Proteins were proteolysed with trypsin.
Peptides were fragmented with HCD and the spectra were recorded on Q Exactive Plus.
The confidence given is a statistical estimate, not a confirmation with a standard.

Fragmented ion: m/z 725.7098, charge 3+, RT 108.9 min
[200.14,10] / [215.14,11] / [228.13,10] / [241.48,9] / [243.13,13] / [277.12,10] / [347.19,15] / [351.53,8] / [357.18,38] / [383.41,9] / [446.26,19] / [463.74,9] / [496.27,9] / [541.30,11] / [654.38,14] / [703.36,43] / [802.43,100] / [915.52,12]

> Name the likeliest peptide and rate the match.
LENLALFESENIVEQVAEK
Confidence: 99%

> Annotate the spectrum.
200.14	internal NL-CO
215.14	a2+
228.13	internal NL
243.13	b2+
277.12	internal FE
347.19	y3+
357.18	b3+
446.26	y4+
541.30	b5+
654.38	b6+
703.36	y6+
802.43	y7+
915.52	y8+